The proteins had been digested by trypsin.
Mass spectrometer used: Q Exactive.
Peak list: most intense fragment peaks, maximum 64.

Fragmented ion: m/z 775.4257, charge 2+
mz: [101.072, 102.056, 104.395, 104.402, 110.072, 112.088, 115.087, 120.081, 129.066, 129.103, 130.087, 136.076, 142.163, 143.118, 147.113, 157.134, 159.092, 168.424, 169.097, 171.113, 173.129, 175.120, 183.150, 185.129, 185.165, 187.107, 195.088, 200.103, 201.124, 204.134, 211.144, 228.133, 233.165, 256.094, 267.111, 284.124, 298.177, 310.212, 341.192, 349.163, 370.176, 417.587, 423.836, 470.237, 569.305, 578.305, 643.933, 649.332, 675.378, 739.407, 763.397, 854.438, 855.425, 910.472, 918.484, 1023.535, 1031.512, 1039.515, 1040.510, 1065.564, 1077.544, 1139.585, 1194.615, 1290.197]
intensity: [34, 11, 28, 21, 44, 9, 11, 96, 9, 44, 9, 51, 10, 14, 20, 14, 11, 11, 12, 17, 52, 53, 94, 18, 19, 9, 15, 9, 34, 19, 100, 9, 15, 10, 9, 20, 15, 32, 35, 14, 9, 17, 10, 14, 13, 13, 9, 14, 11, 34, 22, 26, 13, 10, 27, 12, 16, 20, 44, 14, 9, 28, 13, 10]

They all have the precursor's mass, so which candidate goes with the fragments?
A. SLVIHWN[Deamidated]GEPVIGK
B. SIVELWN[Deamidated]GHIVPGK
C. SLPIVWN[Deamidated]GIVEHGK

SLPIVWN[Deamidated]GIVEHGK (C). Matched b and y fragment ions: 3 for A, 3 for B and 11 for C.

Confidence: 99%
What each peak is:
Imm-E	102.056
Imm-H	110.072
y1-H2O	129.103
y1-NH3	130.087
y1	147.113
Imm-W	159.092
a2	173.129
y2-NH3	187.107
b2	201.124
y2	204.134
b3	298.177
int(PIV)	310.212
y3	341.192
y4	470.237
y5	569.305
y7	739.407
y8	854.438
y9	1040.510
y10	1139.585